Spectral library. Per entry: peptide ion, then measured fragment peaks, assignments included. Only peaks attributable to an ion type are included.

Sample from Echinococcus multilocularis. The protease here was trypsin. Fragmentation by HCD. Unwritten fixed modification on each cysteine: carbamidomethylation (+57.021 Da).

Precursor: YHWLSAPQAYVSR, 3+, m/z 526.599
m/z 110.0716 (19) imm. H
m/z 112.0870 (13) imm. R-NH3
m/z 136.0759 (28) imm. Y
m/z 158.0924 (17) y1-NH3
m/z 175.1189 (69) y1
m/z 245.1245 (15) y2-NH3
m/z 262.1515 (19) y2
m/z 301.1294 (64) b2
m/z 361.2184 (27) y3
m/z 402.2058 (17) y7-NH3^2
m/z 410.7195 (13) y7^2
m/z 487.2068 (36) b3
m/z 524.2829 (51) y4
m/z 595.3199 (100) y5
m/z 669.3126 (13) b5-H2O
m/z 706.3519 (36) y6-NH3
m/z 723.3791 (34) y6
m/z 740.3540 (27) b6-H2O
m/z 758.3564 (28) b6
m/z 820.4270 (16) y7
Estimated confidence: almost certain, 99%

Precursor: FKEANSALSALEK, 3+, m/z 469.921
m/z 102.0555 (4) imm. E
m/z 120.0811 (100) imm. F
m/z 129.1024 (31) y1-H2O
m/z 130.0866 (9) y1-NH3
m/z 147.1129 (15) y1
m/z 254.1488 (8) int SAL-H2O
m/z 258.1443 (12) y2-H2O
m/z 272.1609 (11) int SAL
m/z 276.1549 (10) y2
m/z 330.6555 (3) b6-NH3^2
m/z 339.1667 (3) b6^2
m/z 344.1557 (6) int ANSA
m/z 389.2416 (6) y3
m/z 401.2015 (3) int SALE
m/z 460.2728 (7) y4
m/z 547.3105 (27) y5
m/z 659.3077 (3) b6-H2O
m/z 660.2879 (4) b6-NH3
m/z 660.3978 (17) y6
m/z 677.3297 (4) b6
m/z 748.3607 (3) b7
Estimated confidence: almost certain, 99%

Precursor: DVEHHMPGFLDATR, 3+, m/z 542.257
m/z 120.0810 (100) imm. F
m/z 165.1020 (10) y3-H2O^2
m/z 175.1191 (22) y1
m/z 187.1076 (21) a2
m/z 347.2035 (16) y3
m/z 444.2203 (6) y4-H2O
m/z 481.2022 (9) b4
m/z 575.3164 (12) y5
m/z 590.2649 (9) a5
m/z 618.2603 (15) b5
m/z 749.2982 (9) b6
m/z 779.4045 (14) y7
m/z 876.4588 (19) y8
Estimated confidence: almost certain, 99%

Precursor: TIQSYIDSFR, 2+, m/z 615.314
m/z 86.0971 (65) imm. L/I
m/z 101.0715 (29) imm. Q
m/z 120.0811 (16) imm. F
m/z 136.0758 (15) imm. Y
m/z 158.0924 (3) y1-NH3
m/z 175.1191 (18) y1
m/z 187.1440 (100) a2
m/z 188.1031 (2) int QS-CO
m/z 197.1287 (3) b2-H2O
m/z 198.0873 (7) int QS-H2O
m/z 215.1391 (18) b2
m/z 216.0982 (6) int QS
m/z 242.1502 (2) int IQ
m/z 251.1017 (2) int SY
m/z 305.1602 (2) y2-NH3
m/z 322.1878 (2) y2
m/z 343.2000 (2) b3
m/z 361.1513 (3) int QSY-H2O
m/z 379.1629 (2) int QSY
m/z 392.1887 (3) y3-NH3
m/z 409.2192 (30) y3
m/z 412.2221 (2) b4-H2O
m/z 499.2392 (15) y8-H2O^2
m/z 507.2219 (2) y4-NH3
m/z 524.2474 (22) y4
m/z 637.3297 (16) y5
m/z 800.3914 (15) y6
m/z 869.4136 (2) y7-H2O
m/z 887.4263 (31) y7
m/z 997.4684 (10) y8-H2O
m/z 998.4612 (15) y8-NH3
m/z 1015.4846 (27) y8
Estimated confidence: almost certain, 99%